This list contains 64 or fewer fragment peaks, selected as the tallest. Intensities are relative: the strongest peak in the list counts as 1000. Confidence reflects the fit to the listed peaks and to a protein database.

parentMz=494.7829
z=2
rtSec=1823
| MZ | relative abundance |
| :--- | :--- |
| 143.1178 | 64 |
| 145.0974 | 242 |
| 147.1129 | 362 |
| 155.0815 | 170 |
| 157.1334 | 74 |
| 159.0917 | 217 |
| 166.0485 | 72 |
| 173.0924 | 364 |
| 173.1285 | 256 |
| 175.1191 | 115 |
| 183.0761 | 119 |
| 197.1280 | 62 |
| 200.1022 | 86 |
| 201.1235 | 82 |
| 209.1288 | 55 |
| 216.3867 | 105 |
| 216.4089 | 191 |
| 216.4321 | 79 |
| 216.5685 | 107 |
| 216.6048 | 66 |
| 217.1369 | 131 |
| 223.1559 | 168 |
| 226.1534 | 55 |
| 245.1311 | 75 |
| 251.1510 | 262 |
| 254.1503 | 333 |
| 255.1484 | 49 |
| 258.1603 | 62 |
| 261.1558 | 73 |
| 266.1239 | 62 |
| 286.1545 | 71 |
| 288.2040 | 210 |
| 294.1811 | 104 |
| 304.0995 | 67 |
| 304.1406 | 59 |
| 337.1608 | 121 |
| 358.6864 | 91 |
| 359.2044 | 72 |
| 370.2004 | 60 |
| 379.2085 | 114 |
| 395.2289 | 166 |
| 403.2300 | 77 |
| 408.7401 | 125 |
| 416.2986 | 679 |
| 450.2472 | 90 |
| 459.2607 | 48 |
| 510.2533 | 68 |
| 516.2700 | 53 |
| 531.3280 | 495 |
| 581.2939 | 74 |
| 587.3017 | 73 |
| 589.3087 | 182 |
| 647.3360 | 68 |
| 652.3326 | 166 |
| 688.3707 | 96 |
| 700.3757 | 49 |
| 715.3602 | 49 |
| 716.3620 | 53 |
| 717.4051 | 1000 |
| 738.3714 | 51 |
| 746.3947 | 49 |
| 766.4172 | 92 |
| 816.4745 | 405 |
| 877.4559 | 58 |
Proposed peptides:
  ATVWDLRK (confidence 99%)
PTMs: none; Theoretical neutral mass: 987.5502 Da; Error: +1.1 ppm; Bond coverage: 6 of 7; Protein: Protein transport protein Sec31A (SEC31A, A0AAA9SZZ0); Protein positions: 193-200; Taxon: Bos taurus; Measured neutral mass: 987.551 Da; Residues the ladder does not order: L6-R7
Identified fragments: y1+ (147.1129); y3+ (416.2986); y4+ (531.3280); y5+ (717.4051); y5++ (359.2044); y6+ (816.4745); y6++ (408.7401); y7++ (459.2607); b2+ (173.0924); y5-NH3+ (700.3757); b2-H2O+ (155.0815); b3-H2O+ (254.1503); a2+ (145.0974); internal TV-CO (173.1285); internal TV (201.1235); internal VW-CO (258.1603); internal VW (286.1545); imm. W (159.0917)
Further peaks fit a co-eluting peptide: AQHLHQLAADTFK, charge 3, m/z 493.93; its peaks: b2+ (200.1022); y2+ (294.1811); b3+ (337.1608); y3+ (395.2289); b4+ (450.2472); y4+ (510.2533); y5+ (581.2939); b5+ (587.3017); y6+ (652.3326); b6+ (715.3602)

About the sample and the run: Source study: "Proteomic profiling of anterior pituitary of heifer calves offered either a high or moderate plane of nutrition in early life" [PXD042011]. Sample organism: Bos taurus. Sample details: material: anterior pituitary; time: 21 weeks of age. Enzyme: trypsin. MS2 spectra: HCD, acquired on Q Exactive HF.